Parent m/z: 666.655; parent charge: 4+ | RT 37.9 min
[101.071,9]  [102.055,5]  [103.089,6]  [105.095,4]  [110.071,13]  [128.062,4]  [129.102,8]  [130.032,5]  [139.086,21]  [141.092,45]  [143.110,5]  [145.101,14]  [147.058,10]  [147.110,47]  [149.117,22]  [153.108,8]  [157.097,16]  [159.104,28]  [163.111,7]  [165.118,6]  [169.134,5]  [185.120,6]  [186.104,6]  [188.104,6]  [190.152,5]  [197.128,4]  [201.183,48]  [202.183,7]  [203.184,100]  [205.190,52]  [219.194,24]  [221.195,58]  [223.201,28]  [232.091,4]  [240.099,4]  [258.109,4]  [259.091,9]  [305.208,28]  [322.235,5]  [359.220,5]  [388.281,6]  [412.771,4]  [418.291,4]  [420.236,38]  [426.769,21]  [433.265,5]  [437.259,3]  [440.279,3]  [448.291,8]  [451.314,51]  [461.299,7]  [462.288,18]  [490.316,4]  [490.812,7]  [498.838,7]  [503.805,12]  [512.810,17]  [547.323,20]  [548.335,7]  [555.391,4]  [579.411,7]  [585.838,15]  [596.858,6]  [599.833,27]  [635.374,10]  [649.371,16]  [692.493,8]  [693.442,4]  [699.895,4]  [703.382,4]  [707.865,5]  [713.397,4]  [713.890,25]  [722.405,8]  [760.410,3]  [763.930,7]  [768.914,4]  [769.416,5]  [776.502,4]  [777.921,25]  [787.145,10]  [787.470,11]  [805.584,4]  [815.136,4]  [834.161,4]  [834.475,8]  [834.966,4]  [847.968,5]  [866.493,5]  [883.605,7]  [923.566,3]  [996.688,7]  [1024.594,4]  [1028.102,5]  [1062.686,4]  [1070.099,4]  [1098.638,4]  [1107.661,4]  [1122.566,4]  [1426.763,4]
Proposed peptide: (itraq8)-DK(itraq8)ATC(pam)VEQILK(itraq8)K(itraq8) - 0.75; else another sequence or form - 0.25
Annotated peaks: immonium Q at 101.07, immonium E at 102.06, tag ion at 305.21, b1 at 420.24, b2²⁺ at 426.77, y1 at 451.31, b3²⁺ at 462.29, b4-H2O²⁺ at 503.81, b4²⁺ at 512.81, y4²⁺ at 555.39, b5²⁺ at 599.83, b6²⁺ at 649.37, b7²⁺ at 713.89, b8-H2O²⁺ at 768.91, b8-H2O²⁺+i at 769.42, b8²⁺ at 777.92, y2 at 883.61, b3 at 923.57, y3 at 996.69, b11-NH3²⁺ at 1098.64, b7 at 1426.76

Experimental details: Organism of origin: Capra hircus. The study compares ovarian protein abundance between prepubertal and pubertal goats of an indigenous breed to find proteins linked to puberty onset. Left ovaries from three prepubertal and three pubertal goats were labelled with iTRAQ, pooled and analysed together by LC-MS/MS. Peptides were produced with trypsin as the protease. Instrument used: Q Exactive HF.